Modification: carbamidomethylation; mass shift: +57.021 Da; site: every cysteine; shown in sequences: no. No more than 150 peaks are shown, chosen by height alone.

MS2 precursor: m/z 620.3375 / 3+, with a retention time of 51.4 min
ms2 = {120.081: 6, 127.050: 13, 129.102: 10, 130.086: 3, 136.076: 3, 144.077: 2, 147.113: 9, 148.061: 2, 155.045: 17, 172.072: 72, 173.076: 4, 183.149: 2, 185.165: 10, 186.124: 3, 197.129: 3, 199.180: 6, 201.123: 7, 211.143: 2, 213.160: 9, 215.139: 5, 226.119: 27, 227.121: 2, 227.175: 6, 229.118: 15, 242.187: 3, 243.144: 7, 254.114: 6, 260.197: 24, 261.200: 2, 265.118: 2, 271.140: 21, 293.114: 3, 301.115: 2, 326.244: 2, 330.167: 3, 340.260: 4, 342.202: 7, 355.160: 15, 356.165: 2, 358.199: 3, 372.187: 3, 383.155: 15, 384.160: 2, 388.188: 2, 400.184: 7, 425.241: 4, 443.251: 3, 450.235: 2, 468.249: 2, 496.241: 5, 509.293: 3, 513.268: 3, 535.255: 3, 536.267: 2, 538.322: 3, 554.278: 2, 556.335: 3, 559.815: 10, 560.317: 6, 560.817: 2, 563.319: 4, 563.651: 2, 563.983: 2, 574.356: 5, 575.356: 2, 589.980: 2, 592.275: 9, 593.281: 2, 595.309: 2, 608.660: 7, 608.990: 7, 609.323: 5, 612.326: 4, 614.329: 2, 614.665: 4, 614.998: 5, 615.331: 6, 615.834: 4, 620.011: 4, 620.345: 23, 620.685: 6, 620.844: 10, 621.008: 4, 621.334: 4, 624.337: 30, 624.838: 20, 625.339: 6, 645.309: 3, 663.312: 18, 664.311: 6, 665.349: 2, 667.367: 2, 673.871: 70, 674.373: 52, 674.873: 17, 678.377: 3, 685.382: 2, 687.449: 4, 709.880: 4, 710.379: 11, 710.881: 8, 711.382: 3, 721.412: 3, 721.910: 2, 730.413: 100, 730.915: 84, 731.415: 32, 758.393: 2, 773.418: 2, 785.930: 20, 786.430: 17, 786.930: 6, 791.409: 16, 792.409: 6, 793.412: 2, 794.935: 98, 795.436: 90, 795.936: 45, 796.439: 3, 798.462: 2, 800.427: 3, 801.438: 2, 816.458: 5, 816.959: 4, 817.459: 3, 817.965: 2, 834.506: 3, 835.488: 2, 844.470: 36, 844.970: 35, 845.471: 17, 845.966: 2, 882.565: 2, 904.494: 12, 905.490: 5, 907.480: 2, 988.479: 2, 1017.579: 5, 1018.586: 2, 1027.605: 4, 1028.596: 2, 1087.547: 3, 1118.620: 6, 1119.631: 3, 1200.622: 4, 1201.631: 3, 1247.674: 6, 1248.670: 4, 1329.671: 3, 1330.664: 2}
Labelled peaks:
m/z 730.413: y13++
m/z 794.935: y14++
m/z 795.436: y14++ M+1
m/z 730.915: y13++ M+1
m/z 172.072: b2
m/z 673.871: y12++
m/z 674.373: y12++ M+1
m/z 795.936: y14++ M+2
m/z 844.470: y15++
m/z 844.970: y15++ M+1
m/z 731.415: y13++ M+2
m/z 624.337: y11++
m/z 260.197: y2
m/z 271.140: b3
m/z 624.838: y11++ M+1
m/z 785.930: y14-H2O++
m/z 663.312: y6
m/z 845.471: y15++ M+2
m/z 786.430: y14-H2O++ M+1
m/z 674.873: y12++ M+2
m/z 155.045: b2-NH3
m/z 791.409: y7
m/z 229.118: internal VE
m/z 383.155: b4-NH3
m/z 904.494: y8
m/z 559.815: y10++
m/z 129.102: y1-H2O
m/z 185.165: internal LV-CO
m/z 592.275: y5
m/z 213.160: internal LV
m/z 147.113: y1
m/z 342.202: internal VEL
m/z 400.184: b4
m/z 243.144: a3
m/z 201.123: internal VE-CO
m/z 615.331: y11-H2O++
m/z 792.409: y7 M+1
m/z 199.180: internal LL-CO
m/z 1247.674: y11
m/z 560.317: y10++ M+1
m/z 227.175: internal LL
m/z 254.114: b3-NH3
m/z 1118.620: y10
m/z 786.930: y14-H2O++ M+2
m/z 625.339: y11++ M+2
m/z 664.311: y6 M+1
m/z 1017.579: y9
m/z 496.241: b5-NH3
m/z 905.490: y8 M+1
m/z 614.998: p-NH3+++ M+1
m/z 215.139: internal TL
m/z 615.834: y11-H2O++ M+1
m/z 1248.670: y11 M+1
m/z 614.665: p-NH3+++
m/z 563.319: y15+++
m/z 173.076: b2 M+1
m/z 1119.631: y10 M+1
m/z 372.187: a4
m/z 535.255: y4
m/z 513.268: b5
m/z 130.086: y1-NH3
m/z 443.251: internal LVET
m/z 796.439: y14++ M+3
m/z 242.187: y2-H2O
m/z 197.129: internal TL-H2O
m/z 358.199: y3-NH3
m/z 509.293: y9++
m/z 721.412: y13-H2O++
m/z 330.167: internal VET
m/z 645.309: y6-H2O
m/z 560.817: y10++ M+2
m/z 384.160: b4-NH3 M+1
m/z 593.281: y5 M+1
m/z 721.910: y13-H2O++ M+1
m/z 614.329: p-H2O+++
m/z 144.077: a2
m/z 793.412: y7 M+2
m/z 845.966: y15++ M+3
m/z 595.309: b6-NH3
m/z 563.651: y15+++ M+1
m/z 1018.586: y9 M+1
m/z 261.200: y2 M+1
m/z 563.983: y15+++ M+2
Best hit: GNVELVETLLKAGCDLK
ID confidence: 99%
Modifications: only the fixed ones; Theoretical neutral mass: 1857.9870 Da; Precursor mass error: +2.0 ppm; Intensity explained: 81%; Backbone bonds with an ion: 14 of 16; Measured neutral mass: 1857.991 Da

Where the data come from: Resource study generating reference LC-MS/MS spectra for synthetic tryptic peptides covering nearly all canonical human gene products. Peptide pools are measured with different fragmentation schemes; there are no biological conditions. Peptides were fragmented with HCD. Material: synthetic peptides.